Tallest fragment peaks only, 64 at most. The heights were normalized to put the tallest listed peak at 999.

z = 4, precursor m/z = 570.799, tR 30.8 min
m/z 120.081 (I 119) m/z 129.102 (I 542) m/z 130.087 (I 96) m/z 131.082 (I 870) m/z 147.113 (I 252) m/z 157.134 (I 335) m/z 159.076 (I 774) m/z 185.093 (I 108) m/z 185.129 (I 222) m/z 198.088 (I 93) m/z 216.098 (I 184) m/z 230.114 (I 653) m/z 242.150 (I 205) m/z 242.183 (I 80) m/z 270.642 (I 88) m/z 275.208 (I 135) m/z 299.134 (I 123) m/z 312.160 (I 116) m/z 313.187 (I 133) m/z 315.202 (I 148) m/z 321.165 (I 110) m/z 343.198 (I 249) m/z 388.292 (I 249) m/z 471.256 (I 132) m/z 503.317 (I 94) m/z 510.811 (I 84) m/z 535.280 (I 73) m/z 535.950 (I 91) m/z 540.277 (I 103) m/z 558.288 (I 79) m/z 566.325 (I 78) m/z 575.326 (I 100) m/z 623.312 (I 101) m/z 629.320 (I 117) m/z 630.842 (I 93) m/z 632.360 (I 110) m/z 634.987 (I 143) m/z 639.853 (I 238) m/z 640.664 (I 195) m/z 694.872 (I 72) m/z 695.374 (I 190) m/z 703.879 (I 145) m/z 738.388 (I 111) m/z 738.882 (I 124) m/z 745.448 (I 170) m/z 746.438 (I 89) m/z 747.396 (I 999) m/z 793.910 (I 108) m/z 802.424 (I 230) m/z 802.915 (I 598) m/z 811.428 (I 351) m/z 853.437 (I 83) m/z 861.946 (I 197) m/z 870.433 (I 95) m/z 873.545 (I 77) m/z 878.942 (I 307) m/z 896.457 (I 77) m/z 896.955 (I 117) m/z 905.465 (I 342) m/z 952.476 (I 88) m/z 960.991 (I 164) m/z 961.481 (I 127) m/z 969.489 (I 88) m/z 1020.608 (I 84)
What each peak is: 120.081 F immonium; 129.102 y1-H2O; 130.087 y1-NH3; 131.082 a2; 147.113 y1; 157.134 internal AL-CO; 159.076 b2; 185.129 internal AL; 198.088 internal QS-H2O; 216.098 internal QS; 230.114 b3; 242.150 internal LQ; 275.208 y2; 313.187 internal ALQ; 315.202 a4; 343.198 b4; 388.292 y3; 471.256 b5; 503.317 y4; 510.811 y8(2+); 540.277 b6-H2O; 558.288 b6; 566.325 y9-H2O(2+); 575.326 y9(2+); 630.842 y10-H2O(2+); 632.360 y5; 639.853 y10(2+); 694.872 y11-H2O(2+); 703.879 y11(2+); 738.388 y12-H2O(2+); 738.882 y12-NH3(2+); 745.448 y6; 747.396 y12(2+); 802.424 y13-H2O(2+); 802.915 y13-NH3(2+); 811.428 y13(2+); 853.437 y14-NH3(2+); 861.946 y14(2+); 873.545 y7; 896.457 y15-H2O(2+); 896.955 y15-NH3(2+); 905.465 y15(2+); 969.489 y16(2+); 1020.608 y8
Peptide: SAALQSTQSQEEFKLEDLKK - 99%
Theoretical neutral mass: 2279.1645 Da
Measured neutral mass: 2279.167 Da

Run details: Experimental condition: run type: standard. Frag. method: HCD. These are synthetic peptides, not a digest.